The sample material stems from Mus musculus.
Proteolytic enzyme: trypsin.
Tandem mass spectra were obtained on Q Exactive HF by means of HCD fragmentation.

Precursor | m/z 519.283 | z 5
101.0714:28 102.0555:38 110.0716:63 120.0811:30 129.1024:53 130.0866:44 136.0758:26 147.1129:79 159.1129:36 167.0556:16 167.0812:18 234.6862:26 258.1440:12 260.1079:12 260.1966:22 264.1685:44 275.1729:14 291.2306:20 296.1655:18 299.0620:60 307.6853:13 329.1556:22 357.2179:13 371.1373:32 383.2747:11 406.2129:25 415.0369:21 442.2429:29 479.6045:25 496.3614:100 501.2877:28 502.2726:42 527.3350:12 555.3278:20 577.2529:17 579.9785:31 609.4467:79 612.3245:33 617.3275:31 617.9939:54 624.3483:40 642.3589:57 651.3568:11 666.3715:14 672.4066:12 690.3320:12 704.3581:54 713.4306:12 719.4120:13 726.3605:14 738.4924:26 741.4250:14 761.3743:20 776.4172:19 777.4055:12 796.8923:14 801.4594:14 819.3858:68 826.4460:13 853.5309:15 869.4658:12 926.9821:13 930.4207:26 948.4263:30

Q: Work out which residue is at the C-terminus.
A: Lysine [K].

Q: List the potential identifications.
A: GDRIISVNSVDLRAASHEQAAAALK (prob. 99%)

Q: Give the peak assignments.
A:
101.0714 imm(Q)
102.0555 imm(E)
110.0716 imm(H)
129.1024 y1-H2O
130.0866 y1-NH3
147.1129 y1
260.1966 y2
329.1556 b3
442.2429 b4
479.6045 y14³⁺
555.3278 b5
579.9785 y17³⁺
617.9939 y18³⁺
624.3483 b6-H2O
642.3589 b6
672.4066 y7
713.4306 a7
741.4250 b7
776.4172 y15²⁺
869.4658 y17²⁺
Likely also present: LRILIEDSDQNLK [z=3] - b3 383.2747, b4 496.3614, b5 609.4467, y5 617.3275, y6 704.3581, b6 738.4924, y7 819.3858, y8 948.4263